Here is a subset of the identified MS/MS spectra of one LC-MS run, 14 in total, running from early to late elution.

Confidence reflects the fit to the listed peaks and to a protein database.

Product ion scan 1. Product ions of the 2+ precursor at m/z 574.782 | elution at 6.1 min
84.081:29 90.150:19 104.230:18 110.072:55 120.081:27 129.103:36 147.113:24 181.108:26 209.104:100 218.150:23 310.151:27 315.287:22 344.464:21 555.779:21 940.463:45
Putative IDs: {"AHTHAEHFAK": "90%"}
PTMs: none
Elemental formula: C51H73N17O14
Theoretical neutral mass: 1147.5523 Da
Identified fragments: 84.081: K-NH3 immonium; 110.072: H immonium; 120.081: F immonium; 129.103: y1-H2O+; 147.113: y1+; 181.108: a2+; 209.104: b2+; 218.150: y2+; 310.151: b3+; 940.463: y8+

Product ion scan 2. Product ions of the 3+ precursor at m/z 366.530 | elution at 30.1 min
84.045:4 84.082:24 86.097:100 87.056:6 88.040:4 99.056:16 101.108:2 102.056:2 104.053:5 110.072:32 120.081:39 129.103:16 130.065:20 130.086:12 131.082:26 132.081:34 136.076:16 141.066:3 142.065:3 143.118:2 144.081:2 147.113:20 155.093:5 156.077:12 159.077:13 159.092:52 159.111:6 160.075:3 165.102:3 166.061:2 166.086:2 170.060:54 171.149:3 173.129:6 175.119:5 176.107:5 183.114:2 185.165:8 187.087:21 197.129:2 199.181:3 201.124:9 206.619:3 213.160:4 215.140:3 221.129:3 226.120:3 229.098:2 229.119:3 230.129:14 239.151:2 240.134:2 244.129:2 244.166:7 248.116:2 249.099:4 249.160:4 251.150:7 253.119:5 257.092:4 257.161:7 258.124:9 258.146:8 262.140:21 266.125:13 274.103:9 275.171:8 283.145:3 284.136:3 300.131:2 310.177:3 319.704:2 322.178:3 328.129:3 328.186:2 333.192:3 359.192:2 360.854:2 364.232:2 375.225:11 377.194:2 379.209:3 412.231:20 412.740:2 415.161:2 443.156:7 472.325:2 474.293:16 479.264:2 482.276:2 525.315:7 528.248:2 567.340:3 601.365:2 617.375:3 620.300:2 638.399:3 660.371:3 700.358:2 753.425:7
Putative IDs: {"WSADLIHQK": "99%"}
PTMs: none
Elemental formula: C50H76N14O14
Theoretical neutral mass: 1096.5665 Da
Identified fragments: 84.045: Q-NH3 immonium; 84.082: K-NH3 immonium; 86.097: L/I immonium; 88.040: D immonium; 101.108: K immonium; 110.072: H immonium; 129.103: y1-H2O+; 130.086: y1-NH3+; 147.113: y1+; 159.092: W immonium; 206.619: y3++; 257.161: y2-H2O+; 258.146: y2-NH3+; 274.103: internal-SAD; 275.171: y2+; 319.704: y5++; 360.854: precursor-NH3+++; 364.232: internal-LIH; 379.209: internal-IHQ; 412.231: y3+; 412.740: y7++; 479.264: internal-DLIH; 525.315: y4+; 638.399: y5+; 753.425: y6+

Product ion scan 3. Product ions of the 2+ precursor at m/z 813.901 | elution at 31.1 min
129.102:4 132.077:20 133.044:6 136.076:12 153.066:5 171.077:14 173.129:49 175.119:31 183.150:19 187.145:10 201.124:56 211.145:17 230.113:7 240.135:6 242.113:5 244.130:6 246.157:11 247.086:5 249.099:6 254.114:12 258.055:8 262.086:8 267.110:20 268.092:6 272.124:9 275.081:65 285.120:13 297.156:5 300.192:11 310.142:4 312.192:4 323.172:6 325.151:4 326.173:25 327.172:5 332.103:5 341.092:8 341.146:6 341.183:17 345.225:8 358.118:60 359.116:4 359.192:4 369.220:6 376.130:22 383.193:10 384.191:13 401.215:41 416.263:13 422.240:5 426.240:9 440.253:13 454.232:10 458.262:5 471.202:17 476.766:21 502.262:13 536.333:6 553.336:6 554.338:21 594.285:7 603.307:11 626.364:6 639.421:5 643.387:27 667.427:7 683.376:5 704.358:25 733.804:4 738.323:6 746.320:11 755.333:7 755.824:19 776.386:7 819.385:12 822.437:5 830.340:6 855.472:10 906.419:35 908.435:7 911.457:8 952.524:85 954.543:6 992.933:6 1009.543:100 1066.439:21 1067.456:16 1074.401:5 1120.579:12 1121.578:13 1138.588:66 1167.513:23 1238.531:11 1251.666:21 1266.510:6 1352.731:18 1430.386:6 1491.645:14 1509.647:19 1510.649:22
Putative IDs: {"NC(cam)TIEGPPDQVAVAR": "99%"}
PTMs: carbamidomethylation on C2
Elemental formula: C67H111N21O24S
Theoretical neutral mass: 1625.7832 Da
Identified fragments: 133.044: C(cam) immonium; 175.119: y1+; 246.157: y2+; 247.086: a2+; 258.055: b2-NH3+; 262.086: internal-C(cam)T; 275.081: b2+; 310.142: internal-PPD; 341.146: internal-PDQ; 345.225: y3+; 358.118: b3-H2O+; 376.130: b3+; 416.263: y4+; 471.202: b4-H2O+; 476.766: y9++; 626.364: y6-NH3+; 643.387: y6+; 855.472: y8+; 952.524: y9+; 1009.543: y10+; 1120.579: y11-H2O+; 1121.578: y11-H2O+ M+1; 1138.588: y11+; 1251.666: y12+; 1352.731: y13+

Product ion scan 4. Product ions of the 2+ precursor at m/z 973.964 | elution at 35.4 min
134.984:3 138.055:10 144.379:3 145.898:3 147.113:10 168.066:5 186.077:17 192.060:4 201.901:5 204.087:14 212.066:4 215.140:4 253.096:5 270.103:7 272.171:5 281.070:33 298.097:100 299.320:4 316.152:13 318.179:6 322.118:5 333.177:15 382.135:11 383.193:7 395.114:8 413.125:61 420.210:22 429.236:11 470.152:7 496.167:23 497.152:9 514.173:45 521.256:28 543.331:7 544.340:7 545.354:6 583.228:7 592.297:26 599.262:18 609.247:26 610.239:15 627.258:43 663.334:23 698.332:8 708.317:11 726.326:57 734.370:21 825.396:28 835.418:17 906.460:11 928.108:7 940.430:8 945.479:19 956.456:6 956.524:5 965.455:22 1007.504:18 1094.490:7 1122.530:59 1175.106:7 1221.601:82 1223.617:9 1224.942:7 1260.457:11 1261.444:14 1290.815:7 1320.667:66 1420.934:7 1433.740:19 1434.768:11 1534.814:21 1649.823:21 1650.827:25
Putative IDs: {"C(cam)HDTLVVDTATAAATSGEK": "99%"}
PTMs: carbamidomethylation on C1
Elemental formula: C79H131N23O32S
Theoretical neutral mass: 1945.9051 Da
Identified fragments: 147.113: y1+; 215.140: internal-TL; 253.096: internal-HD; 270.103: a2+; 298.097: b2+; 316.152: y3-NH3+; 333.177: y3+; 395.114: b3-H2O+; 413.125: b3+; 420.210: y4+; 429.236: internal-DTLV; 496.167: b4-H2O+; 514.173: b4+; 521.256: y5+; 592.297: y6+; 599.262: a5+; 609.247: b5-H2O+; 627.258: b5+; 663.334: y7+; 698.332: a6+; 708.317: b6-H2O+; 726.326: b6+; 734.370: y8+; 825.396: b7+; 835.418: y9+; 906.460: y10+; 940.430: b8+; 965.455: precursor-NH3++; 1007.504: y11+; 1094.490: b10-H2O+; 1122.530: y12+; 1221.601: y13+; 1320.667: y14+; 1433.740: y15+; 1649.823: y17+; 1650.827: y17+ M+1

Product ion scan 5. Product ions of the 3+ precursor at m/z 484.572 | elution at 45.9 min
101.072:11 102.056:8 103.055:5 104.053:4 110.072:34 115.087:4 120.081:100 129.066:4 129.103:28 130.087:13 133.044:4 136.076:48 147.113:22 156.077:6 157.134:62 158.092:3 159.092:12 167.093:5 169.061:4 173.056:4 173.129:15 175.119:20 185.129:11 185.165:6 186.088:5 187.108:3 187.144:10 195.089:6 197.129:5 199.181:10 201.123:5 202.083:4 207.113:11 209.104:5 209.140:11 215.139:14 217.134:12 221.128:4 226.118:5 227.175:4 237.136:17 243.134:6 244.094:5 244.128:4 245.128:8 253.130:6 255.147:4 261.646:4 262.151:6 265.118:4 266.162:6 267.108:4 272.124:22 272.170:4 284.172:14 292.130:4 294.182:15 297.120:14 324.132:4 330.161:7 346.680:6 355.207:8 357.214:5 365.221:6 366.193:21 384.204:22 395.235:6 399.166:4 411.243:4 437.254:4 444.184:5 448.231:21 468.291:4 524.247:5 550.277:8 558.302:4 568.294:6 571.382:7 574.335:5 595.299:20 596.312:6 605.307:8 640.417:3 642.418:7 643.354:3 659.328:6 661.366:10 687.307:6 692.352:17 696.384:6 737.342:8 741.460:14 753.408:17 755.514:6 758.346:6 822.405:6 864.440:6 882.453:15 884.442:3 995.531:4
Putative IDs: {"HVFPSFDQEAFK": "99%"}
PTMs: none
Elemental formula: C69H94N16O19
Theoretical neutral mass: 1450.6881 Da
Identified fragments: 101.072: Q immonium; 102.056: E immonium; 110.072: H immonium; 120.081: F immonium; 129.103: y1-H2O+; 130.087: y1-NH3+; 147.113: y1+; 209.140: a2+; 237.136: b2+; 294.182: y2+; 365.221: y3+; 366.193: b3-H2O+; 384.204: b3+; 550.277: b5-H2O+; 568.294: b5+; 737.342: y6+

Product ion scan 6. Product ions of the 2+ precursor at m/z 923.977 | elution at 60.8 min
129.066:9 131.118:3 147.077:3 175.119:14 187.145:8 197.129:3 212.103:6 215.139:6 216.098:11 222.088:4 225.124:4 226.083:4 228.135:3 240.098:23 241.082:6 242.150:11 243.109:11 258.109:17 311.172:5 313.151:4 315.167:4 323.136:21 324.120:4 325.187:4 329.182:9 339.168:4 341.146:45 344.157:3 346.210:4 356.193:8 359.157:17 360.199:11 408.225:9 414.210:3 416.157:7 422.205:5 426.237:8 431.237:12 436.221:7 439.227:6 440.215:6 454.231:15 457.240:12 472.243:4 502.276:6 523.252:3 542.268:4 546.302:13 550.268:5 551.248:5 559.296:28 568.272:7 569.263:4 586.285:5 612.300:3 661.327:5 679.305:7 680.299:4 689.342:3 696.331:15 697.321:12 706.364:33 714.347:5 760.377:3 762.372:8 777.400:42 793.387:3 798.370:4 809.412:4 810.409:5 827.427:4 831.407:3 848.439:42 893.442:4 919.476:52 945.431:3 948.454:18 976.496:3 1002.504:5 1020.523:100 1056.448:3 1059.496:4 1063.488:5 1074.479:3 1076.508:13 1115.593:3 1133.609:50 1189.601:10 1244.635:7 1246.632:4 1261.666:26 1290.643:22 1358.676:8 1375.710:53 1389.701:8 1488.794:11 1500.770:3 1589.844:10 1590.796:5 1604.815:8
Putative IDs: {"EQTLNQLTAAAFGAAGQR": "99%"}
PTMs: none
Elemental formula: C78H127N25O27
Theoretical neutral mass: 1845.9333 Da
Identified fragments: 129.066: internal-GA; 175.119: y1+; 187.145: internal-TL-CO; 197.129: internal-TL-H2O; 215.139: internal-TL; 228.135: internal-LN; 240.098: b2-H2O+; 241.082: b2-NH3+; 242.150: internal-QL; 243.109: internal-NQ; 258.109: b2+; 311.172: internal-TLN-H2O; 315.167: internal-TAAA; 329.182: internal-TLN; 341.146: b3-H2O+; 356.193: internal-LNQ; 359.157: b3+; 360.199: y3+; 414.210: y4-NH3+; 431.237: y4+; 454.231: b4-H2O+; 457.240: internal-QTLN; 472.243: b4+; 502.276: y5+; 542.268: y6-NH3+; 559.296: y6+; 568.272: b5-H2O+; 569.263: b5-NH3+; 586.285: b5+; 689.342: y7-NH3+; 696.331: b6-H2O+; 697.321: b6-NH3+; 706.364: y7+; 714.347: b6+; 760.377: y8-NH3+; 777.400: y8+; 809.412: b7-H2O+; 827.427: b7+; 831.407: y9-NH3+; 848.439: y9+; 919.476: y10+; 1002.504: y11-H2O+; 1020.523: y11+; 1115.593: y12-H2O+; 1133.609: y12+; 1244.635: y13-NH3+; 1261.666: y13+; 1358.676: y14-NH3+; 1375.710: y14+; 1488.794: y15+; 1589.844: y16+

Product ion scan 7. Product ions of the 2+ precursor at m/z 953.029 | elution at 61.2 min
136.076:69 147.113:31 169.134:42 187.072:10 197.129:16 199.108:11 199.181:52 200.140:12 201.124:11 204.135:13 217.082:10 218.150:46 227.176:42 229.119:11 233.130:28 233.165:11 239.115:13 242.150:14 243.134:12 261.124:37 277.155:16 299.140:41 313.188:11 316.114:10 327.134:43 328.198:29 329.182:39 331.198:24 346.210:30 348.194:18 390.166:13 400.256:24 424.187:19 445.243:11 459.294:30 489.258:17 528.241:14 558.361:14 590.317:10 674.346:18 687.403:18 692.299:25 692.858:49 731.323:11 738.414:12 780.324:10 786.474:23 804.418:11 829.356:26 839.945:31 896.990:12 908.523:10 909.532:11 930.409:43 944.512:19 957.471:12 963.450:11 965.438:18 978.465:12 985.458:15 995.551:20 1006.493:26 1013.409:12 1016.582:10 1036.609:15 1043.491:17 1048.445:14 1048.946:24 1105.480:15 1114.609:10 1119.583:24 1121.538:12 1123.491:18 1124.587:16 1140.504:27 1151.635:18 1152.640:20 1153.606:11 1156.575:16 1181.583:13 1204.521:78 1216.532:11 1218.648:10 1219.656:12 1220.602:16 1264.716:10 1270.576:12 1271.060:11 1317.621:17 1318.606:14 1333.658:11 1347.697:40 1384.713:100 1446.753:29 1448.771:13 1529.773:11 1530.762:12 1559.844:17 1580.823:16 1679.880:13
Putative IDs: {"IIADNNLDHIVEVIQAK": "99%"}
PTMs: none
Elemental formula: C84H141N23O27
Theoretical neutral mass: 1904.0367 Da
Identified fragments: 147.113: y1+; 199.181: a2+; 200.140: y2-H2O+; 201.124: y2-NH3+; 218.150: y2+; 227.176: b2+; 313.188: internal-IQA; 328.198: y3-H2O+; 329.182: y3-NH3+; 346.210: y3+; 459.294: y4+; 558.361: y5+; 674.346: b12++; 687.403: y6+; 786.474: y7+; 804.418: y14++; 839.945: y15++; 944.512: precursor-NH3++; 1006.493: b9+; 1036.609: y9+; 1119.583: b10+; 1151.635: y10+; 1152.640: y10+ M+1; 1218.648: b11+; 1219.656: b11+ M+1; 1264.716: y11+; 1347.697: b12+; 1446.753: b13+; 1559.844: b14+

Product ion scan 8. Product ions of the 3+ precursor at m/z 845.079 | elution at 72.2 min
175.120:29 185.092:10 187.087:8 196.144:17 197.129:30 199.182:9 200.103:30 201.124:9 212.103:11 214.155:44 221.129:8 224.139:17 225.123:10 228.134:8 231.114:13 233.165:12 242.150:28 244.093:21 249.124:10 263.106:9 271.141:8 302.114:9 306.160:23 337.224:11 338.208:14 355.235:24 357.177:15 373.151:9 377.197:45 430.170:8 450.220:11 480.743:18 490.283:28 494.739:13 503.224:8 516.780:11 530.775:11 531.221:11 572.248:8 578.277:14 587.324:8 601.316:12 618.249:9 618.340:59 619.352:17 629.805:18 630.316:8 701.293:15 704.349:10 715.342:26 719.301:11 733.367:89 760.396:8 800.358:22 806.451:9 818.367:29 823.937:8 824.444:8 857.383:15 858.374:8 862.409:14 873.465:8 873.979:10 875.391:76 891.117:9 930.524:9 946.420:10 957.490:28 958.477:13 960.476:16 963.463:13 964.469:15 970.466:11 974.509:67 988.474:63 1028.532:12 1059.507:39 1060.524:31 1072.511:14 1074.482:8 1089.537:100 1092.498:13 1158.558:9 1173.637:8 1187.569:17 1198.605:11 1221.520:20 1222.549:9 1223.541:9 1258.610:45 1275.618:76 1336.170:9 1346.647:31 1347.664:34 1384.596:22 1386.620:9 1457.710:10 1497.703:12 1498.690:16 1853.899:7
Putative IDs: {"YTEHSTVGIAQAWDQLDQLAMR": "99%"}
PTMs: none
Elemental formula: C110H169N31O36S
Theoretical neutral mass: 2532.2067 Da
Identified fragments: 175.120: y1+; 200.103: internal-AQ; 201.124: internal-TV; 244.093: internal-DQ; 271.141: internal-AQA; 302.114: internal-WD; 306.160: y2+; 357.177: internal-DQL; 373.151: internal-AWD; 377.197: y3+; 430.170: internal-WDQ; 490.283: y4+; 494.739: b9++; 503.224: a4+; 531.221: b4+; 601.316: y5-NH3+; 618.249: b5+; 618.340: y5+; 629.805: b12++; 701.293: b6-H2O+; 719.301: b6+; 733.367: y6+; 800.358: b7-H2O+; 818.367: b7+; 857.383: b8-H2O+; 875.391: b8+; 957.490: y8-NH3+; 960.476: a9+; 970.466: b9-H2O+; 974.509: y8+; 988.474: b9+; 1059.507: b10+; 1072.511: y9-NH3+; 1089.537: y9+; 1187.569: b11+; 1258.610: b12+; 1275.618: y10+; 1346.647: y11+
Probable second peptide in the scan: QLLFTTPNLNQHISGVILYEETFHQSTDK, 4+, precursor 844.19. Ions: 242.150: b2+; 355.235: b3+; 450.220: y4+; 578.277: y5+; 715.342: y6+; 862.409: y7+; 1092.498: y9+; 1384.596: y11+; 1853.899: y16+

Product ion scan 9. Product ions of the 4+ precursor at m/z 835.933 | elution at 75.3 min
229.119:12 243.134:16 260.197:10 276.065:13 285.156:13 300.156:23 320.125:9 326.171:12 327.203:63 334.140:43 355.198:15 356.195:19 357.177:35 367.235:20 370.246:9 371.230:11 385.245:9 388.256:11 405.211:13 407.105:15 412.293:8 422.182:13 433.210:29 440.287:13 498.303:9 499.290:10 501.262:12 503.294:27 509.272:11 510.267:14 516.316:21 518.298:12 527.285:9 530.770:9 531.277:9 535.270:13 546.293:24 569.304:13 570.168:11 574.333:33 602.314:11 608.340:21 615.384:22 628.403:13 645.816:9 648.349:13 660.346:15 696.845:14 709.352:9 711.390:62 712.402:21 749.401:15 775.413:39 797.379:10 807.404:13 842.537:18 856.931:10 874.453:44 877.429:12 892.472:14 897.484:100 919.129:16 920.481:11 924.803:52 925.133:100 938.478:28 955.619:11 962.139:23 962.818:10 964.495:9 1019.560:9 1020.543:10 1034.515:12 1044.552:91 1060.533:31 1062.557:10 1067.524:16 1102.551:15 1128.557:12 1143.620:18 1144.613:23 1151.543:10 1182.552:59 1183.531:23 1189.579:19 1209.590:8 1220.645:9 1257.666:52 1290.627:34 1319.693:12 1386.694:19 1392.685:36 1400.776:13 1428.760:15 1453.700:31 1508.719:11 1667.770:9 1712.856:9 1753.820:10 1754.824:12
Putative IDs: {"IVNLEPGTVVDHTIVSNVYTEWYHASAVAR": "90%"}
PTMs: none
Elemental formula: C151H230N40O46
Theoretical neutral mass: 3339.6888 Da
Identified fragments: 327.203: b3+; 355.198: internal-PGTV; 356.195: y7++; 357.177: internal-NLE; 412.293: a4+; 440.287: b4+; 503.294: y5+; 530.770: y9++; 574.333: y6+; 645.816: y11++; 711.390: y7+; 874.453: y8+; 877.429: y15++; 924.803: y25+++; 925.133: y25+++ M+1; 1060.533: y9+; 1102.551: y19++; 1151.543: y20-NH3++; 1189.579: y10+; 1209.590: y21++; 1290.627: y11+; 1386.694: y25++; 1453.700: y12+; 1753.820: y15+; 1754.824: y15+ M+1
Probable second peptide in the scan: GFEVLYMC(cam)DPIDEYC(cam)VQQLK, 3+, precursor 836.38. Ions: 260.197: y2+; 334.140: b3+; 388.256: y3+; 433.210: b4+; 516.316: y4+; 546.293: b5+; 615.384: y5+; 709.352: b6+; 775.413: y6+; 938.478: y7+; 1067.524: y8+; 1182.552: y9+; 1392.685: y11+

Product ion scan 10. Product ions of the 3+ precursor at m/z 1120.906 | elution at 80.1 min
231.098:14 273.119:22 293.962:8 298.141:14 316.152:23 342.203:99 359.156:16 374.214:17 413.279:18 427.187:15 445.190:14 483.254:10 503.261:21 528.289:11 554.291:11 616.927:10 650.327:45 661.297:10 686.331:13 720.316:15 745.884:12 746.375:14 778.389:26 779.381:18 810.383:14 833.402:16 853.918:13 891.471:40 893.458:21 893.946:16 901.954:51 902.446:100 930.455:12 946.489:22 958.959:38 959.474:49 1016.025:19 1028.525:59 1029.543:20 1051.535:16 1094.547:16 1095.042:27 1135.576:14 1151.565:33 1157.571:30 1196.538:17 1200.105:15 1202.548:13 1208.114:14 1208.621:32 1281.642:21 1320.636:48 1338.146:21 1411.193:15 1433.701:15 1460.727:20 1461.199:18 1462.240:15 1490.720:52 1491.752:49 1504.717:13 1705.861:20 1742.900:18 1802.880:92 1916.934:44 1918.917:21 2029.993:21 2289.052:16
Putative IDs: {"IIDVTEQFLNSAINPSQGIYEHLQFEQAR": "99%"}
PTMs: none
Elemental formula: C150H230N40O48
Theoretical neutral mass: 3359.6786 Da
Identified fragments: 231.098: internal-TE; 273.119: internal-NSA; 298.141: internal-DVT-H2O; 316.152: internal-DVT; 342.203: b3+; 359.156: internal-TEQ; 374.214: y3+; 445.190: internal-DVTE; 483.254: internal-PSQGI; 503.261: y4+; 650.327: y5+; 745.884: y12++; 778.389: y6+; 891.471: y7+; 901.954: y15++; 946.489: b8+; 958.959: y16++; 1028.525: y8+; 1094.547: y19++; 1095.042: y19++ M+1; 1151.565: y20++; 1157.571: y9+; 1208.114: y21++; 1208.621: y21++ M+1; 1281.642: y22++; 1320.636: y10+; 1433.701: y11+; 1460.727: y25++; 1490.720: y12+; 1705.861: y14+; 1742.900: b16+; 1802.880: y15+; 1916.934: y16+; 2029.993: y17+

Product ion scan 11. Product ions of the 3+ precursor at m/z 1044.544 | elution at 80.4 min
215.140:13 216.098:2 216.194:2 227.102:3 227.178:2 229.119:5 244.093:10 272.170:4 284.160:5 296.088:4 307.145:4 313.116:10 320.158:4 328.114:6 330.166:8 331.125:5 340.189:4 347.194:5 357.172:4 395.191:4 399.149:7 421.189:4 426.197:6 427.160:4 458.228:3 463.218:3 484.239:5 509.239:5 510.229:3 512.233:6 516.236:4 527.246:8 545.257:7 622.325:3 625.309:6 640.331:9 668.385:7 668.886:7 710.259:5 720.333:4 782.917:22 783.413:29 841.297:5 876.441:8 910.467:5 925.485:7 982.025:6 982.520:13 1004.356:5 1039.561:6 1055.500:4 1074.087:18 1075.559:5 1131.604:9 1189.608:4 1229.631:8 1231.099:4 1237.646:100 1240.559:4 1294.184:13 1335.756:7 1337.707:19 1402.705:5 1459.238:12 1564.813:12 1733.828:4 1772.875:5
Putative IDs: {"TLDQSLPDDAILVADGGDFVGSAAYIVRPR": "90%"}
PTMs: none
Elemental formula: C138H219N37O46
Theoretical neutral mass: 3130.5935 Da
Identified fragments: 215.140: b2+; 216.098: internal-QS; 227.178: internal-IL; 229.119: internal-LD; 244.093: internal-DQ; 272.170: y2+; 313.116: internal-DQS-H2O; 328.114: internal-PDD; 330.166: b3+; 331.125: internal-DQS; 399.149: internal-PDDA; 458.228: b4+; 512.233: internal-PDDAI; 527.246: b5-H2O+; 545.257: b5+; 640.331: b6-H2O+; 668.385: y12++; 668.886: y12++ M+1; 782.917: y15++; 783.413: y15++ M+1; 925.485: y18++; 982.025: y19++; 982.520: y19++ M+1; 1074.087: y21++; 1131.604: y22++; 1237.646: y24++; 1294.184: y25++; 1335.756: y12+; 1337.707: y26++; 1459.238: y28++; 1564.813: y15+

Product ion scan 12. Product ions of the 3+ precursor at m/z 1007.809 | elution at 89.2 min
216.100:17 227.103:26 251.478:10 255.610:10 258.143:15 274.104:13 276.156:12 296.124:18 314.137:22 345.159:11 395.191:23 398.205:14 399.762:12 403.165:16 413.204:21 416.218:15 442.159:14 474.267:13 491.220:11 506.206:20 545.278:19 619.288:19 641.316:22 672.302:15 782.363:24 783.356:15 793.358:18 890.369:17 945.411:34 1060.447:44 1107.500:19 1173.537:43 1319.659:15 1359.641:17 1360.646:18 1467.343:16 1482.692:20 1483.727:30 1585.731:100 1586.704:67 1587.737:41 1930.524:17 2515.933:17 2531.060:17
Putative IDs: {"SINTFGSSWQNTIPESVIDYYLDDEK": "90%"}
PTMs: none
Elemental formula: C135H197N31O48
Theoretical neutral mass: 3020.3927 Da
Identified fragments: 216.100: internal-NT; 227.103: internal-PE; 258.143: y2-H2O+; 276.156: y2+; 296.124: internal-PES-H2O; 314.137: internal-PES; 398.205: b4-H2O+; 413.204: internal-PESV; 416.218: b4+; 442.159: internal-DYY; 506.206: y4+; 545.278: b5-H2O+; 619.288: y5+; 641.316: internal-PESVID; 782.363: y6+; 793.358: y13++; 945.411: y7+; 1060.447: y8+; 1173.537: y9+; 1359.641: y11+; 1360.646: y11+ M+1; 1585.731: y13+

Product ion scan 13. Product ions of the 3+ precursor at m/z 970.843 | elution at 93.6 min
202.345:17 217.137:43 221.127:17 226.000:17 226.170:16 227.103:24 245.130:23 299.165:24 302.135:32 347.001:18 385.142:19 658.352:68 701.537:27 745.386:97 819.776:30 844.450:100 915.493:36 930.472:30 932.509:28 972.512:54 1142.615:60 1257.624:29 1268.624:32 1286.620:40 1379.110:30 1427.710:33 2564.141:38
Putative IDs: {"MLTEAAEGLIHNFILDGLQVSPSGLER": "90%"}
PTMs: none
Elemental formula: C128H208N34O41S
Theoretical neutral mass: 2909.4957 Da
Identified fragments: 217.137: a2+; 245.130: b2+; 302.135: internal-TEA; 658.352: y6+; 745.386: y7+; 844.450: y8+; 972.512: y9+; 1142.615: y11+; 1257.624: y12+; 1427.710: b13+

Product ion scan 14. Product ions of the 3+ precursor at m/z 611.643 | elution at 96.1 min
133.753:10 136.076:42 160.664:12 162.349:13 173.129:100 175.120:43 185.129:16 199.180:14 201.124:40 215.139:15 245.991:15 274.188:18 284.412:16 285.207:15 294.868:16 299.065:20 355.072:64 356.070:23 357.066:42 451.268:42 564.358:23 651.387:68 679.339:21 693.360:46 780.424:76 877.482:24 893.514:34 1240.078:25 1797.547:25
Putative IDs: {"SIEDYFGQIESLLYR": "99%"}
PTMs: none
Elemental formula: C84H125N19O27
Theoretical neutral mass: 1831.8992 Da
Identified fragments: 136.076: Y immonium; 173.129: a2+; 175.120: y1+; 201.124: b2+; 451.268: y3+; 564.358: y4+; 651.387: y5+; 780.424: y6+; 893.514: y7+

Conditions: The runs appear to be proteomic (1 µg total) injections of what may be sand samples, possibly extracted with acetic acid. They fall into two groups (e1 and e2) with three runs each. Digestion enzyme: trypsin. Spectra were acquired by HCD fragmentation.